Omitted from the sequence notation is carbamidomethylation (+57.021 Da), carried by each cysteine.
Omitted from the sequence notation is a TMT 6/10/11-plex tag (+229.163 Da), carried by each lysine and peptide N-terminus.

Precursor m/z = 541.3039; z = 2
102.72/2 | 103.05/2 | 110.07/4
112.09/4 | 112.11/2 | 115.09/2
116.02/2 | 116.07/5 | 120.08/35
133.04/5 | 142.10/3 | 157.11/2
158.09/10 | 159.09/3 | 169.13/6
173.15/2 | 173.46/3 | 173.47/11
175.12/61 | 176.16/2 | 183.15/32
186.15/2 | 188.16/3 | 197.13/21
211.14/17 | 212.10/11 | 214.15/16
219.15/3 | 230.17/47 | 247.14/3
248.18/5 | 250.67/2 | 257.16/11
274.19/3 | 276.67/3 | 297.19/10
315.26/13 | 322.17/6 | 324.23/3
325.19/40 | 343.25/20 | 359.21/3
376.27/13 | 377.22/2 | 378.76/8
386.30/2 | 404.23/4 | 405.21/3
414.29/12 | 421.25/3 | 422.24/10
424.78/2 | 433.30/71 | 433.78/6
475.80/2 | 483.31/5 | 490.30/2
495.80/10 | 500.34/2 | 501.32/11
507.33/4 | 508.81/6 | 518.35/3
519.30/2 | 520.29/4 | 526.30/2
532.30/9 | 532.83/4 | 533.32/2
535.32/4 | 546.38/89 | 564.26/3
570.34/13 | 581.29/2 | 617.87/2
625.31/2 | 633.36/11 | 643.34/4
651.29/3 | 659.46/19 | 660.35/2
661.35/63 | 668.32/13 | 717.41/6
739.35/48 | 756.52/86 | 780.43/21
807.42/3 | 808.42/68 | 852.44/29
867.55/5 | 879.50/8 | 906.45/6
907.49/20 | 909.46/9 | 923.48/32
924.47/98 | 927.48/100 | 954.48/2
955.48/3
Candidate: LASCFVR
Reliability: almost certain
Mods: only the fixed ones; Formula: C45[13C]4H81N12[15N]O12S; Calculated monoisotopic mass: 1080.5953 Da; Precursor mass error: -1.9 ppm; Backbone bonds with an ion: 6 of 6; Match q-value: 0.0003; Species: Chaetomium thermophilum
Annotation: [(175.12, "y1"), (274.19, "y2"), (421.25, "y3"), (581.29, "y4"), (668.32, "y5"), (739.35, "y6"), (343.25, "b1"), (414.29, "b2"), (501.32, "b3"), (661.35, "b4"), (808.42, "b5"), (907.49, "b6"), (157.11, "y1-H2O"), (158.09, "y1-NH3"), (257.16, "y2-NH3"), (404.23, "y3-NH3"), (564.26, "y4-NH3"), (651.29, "y5-NH3"), (483.31, "b3-H2O"), (643.34, "b4-H2O"), (315.26, "a1"), (386.30, "a2"), (633.36, "a4"), (780.43, "a5"), (879.50, "a6"), (532.30, "prec-H2O²⁺"), (112.09, "imm. R-NH3"), (120.08, "imm. F"), (133.04, "imm. C(cam)"), (230.17, "tag ion")]

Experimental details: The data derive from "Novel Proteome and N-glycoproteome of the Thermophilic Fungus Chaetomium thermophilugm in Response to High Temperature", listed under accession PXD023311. The biological source of the sample is Thermochaetoides thermophila. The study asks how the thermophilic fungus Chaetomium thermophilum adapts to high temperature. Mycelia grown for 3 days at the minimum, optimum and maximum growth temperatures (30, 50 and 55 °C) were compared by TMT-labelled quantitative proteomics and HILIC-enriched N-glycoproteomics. Sample details: strain: CGMCC 3.17990; material: mycelium; medium: CCM medium; time: 3 days growth; temperature: 30, 50 and 55 °C mixed in one TMT set; fraction: 13. Peptides were produced with trypsin as the protease. The mass spectrometer used was Q Exactive Plus, with HCD as the fragmentation method.